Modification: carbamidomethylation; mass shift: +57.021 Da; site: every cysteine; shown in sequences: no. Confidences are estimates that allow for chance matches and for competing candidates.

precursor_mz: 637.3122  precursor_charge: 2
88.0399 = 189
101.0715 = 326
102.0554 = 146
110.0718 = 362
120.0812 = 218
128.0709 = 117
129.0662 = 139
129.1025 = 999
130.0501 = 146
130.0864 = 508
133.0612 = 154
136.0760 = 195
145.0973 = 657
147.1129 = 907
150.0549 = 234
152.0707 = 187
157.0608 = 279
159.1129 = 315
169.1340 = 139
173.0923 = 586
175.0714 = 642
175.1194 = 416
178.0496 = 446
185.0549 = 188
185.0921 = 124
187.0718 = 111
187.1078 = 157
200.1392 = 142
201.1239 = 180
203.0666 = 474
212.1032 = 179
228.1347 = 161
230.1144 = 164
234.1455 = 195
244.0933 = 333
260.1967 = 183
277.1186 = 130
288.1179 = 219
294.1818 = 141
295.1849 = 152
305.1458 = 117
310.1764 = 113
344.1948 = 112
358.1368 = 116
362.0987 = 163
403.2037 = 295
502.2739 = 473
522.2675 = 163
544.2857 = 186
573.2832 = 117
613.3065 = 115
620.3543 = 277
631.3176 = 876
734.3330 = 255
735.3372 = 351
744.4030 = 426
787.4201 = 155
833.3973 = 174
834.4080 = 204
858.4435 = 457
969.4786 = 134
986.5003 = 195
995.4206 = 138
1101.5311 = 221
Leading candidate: TADQNIEVNNR (confident, 99%)
Calculated mass: 1272.6058 Da
Precursor error: +3.1 ppm
Backbone bonds with an ion: 8 of 10
Precursor neutral mass: 1272.610 Da
Residues whose order the peaks leave open: T1-A2
Ions assigned: y5 631.3176, a2 145.0973, b2 173.0923, y4 502.2739, y7 858.4435, y6 744.4030, y1 175.1194, immonium Q 101.0715, y3 403.2037, y9 1101.5311, b3 288.1179, y8 986.5003, immonium D 88.0399, immonium E 102.0554, y8-NH3 969.4786, internal DQN 358.1368, y5-H2O 613.3065

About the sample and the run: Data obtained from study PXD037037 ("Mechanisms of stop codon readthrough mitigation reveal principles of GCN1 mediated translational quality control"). Organisms in this study: Caenorhabditis elegans and Homo sapiens. Proteolysis: trypsin. Instrument and fragmentation method: Q Exactive HF, HCD.